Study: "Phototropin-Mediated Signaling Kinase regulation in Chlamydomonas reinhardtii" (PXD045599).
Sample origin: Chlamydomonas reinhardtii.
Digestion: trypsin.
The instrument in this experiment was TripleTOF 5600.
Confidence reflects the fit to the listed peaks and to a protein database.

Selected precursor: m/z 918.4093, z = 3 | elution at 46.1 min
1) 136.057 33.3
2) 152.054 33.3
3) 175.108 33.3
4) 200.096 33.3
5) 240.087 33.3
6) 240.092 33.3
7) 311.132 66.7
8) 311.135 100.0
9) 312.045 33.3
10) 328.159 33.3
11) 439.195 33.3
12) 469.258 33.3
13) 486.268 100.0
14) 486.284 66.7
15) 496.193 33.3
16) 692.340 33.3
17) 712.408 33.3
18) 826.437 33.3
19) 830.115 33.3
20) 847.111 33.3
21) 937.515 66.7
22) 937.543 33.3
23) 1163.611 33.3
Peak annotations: y4 = 486.268, y8 = 937.515, y8++ = 469.258, y10 = 1163.611, b3 = 328.159, b3-NH3 = 311.135, b4-NH3 = 439.195
Match: QQAQVT(ph)AAEDTAS(ph)EPEPEPKPVDR (very weak) or QQAQVTAAEDT(ph)AS(ph)EPEPEPKPVDR (very weak) or QQAQVT(ph)AAEDT(ph)ASEPEPEPKPVDR (very weak)
The peaks do not settle the modification site.